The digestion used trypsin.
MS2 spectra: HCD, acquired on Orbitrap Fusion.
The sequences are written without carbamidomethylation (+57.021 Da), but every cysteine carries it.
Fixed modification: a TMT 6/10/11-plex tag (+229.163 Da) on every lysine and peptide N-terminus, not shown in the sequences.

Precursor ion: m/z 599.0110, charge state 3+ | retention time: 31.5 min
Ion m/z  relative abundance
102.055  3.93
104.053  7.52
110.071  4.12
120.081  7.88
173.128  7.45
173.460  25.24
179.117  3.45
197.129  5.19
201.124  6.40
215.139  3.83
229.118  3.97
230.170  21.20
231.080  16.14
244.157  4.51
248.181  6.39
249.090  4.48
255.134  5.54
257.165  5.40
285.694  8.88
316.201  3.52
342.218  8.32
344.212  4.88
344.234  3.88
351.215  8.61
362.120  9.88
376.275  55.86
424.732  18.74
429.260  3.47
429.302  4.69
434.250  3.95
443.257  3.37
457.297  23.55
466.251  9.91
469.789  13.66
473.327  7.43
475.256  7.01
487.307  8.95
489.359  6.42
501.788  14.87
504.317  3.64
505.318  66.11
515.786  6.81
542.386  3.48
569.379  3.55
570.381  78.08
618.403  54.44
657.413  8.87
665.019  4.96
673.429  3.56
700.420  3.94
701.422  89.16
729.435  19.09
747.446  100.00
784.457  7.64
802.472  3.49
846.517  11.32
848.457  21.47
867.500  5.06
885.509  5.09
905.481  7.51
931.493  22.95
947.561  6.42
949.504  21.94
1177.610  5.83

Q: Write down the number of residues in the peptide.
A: Residue count: 11.

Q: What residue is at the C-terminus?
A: That is lysine (K).

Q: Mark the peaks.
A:
m/z 376.28: y1
m/z 505.32: y2
m/z 618.40: y3
m/z 747.45: y4
m/z 846.52: y5
m/z 947.56: y6
m/z 344.21: b1
m/z 457.30: b2
m/z 570.38: b3
m/z 701.42: b4
m/z 848.46: b5
m/z 949.50: b6
m/z 1177.61: b8
m/z 487.31: y2-H2O
m/z 244.16: y2-H2O++
m/z 729.44: y4-H2O
m/z 784.46: b5-CH4SO
m/z 885.51: b6-CH4SO
m/z 931.49: b6-H2O
m/z 429.30: a2
m/z 542.39: a3
m/z 673.43: a4
m/z 173.13: internal-TV-CO
m/z 201.12: internal-TV
m/z 229.12: internal-VE
m/z 231.08: internal-M(ox)T-H2O
m/z 249.09: internal-M(ox)T
m/z 102.06: imm E
m/z 104.05: imm M
m/z 230.17: tag ion

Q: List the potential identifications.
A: NILMM(ox)TVELEK
P(correct): 99%